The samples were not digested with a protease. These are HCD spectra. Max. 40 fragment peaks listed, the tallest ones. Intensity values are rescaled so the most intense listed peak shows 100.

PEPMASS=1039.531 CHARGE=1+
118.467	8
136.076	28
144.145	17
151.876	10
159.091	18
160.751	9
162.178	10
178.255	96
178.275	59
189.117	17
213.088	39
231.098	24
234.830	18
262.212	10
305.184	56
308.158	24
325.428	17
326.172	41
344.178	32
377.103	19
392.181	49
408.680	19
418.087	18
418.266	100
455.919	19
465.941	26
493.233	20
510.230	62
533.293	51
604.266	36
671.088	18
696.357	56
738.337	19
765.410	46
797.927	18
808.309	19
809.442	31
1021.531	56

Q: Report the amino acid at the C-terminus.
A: Lysine [K].

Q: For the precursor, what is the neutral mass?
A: It comes to 1038.524 Da, via (m/z − 1.00728) × 1.

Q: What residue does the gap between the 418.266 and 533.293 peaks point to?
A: They sit 115.027 apart, and that matches aspartate (D) (residue mass 115.027).

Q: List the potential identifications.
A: ETIYDLGTK
How sure: 0.99

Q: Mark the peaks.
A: y3 = 305.184, y4 = 418.266, y5 = 533.293, y6 = 696.357, y7 = 809.442, b2 = 231.098, b3 = 344.178, b5-H2O = 604.266, parent-H2O = 1021.531, int IYD = 392.181, int TIYD = 493.233, immonium Y = 136.076

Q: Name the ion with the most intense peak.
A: It is y4 at m/z 418.266: the last 4 residues (LGTK), charge 1+.

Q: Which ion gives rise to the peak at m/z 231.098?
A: m/z 231.098 is assigned as b2, that is, the first 2 residues (ET), charge 1+.

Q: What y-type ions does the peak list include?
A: y3, y4, y5, y6 and y7.

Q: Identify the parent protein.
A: RuvB-like 2 (RUVBL2, Q9Y230), residues 169 to 177.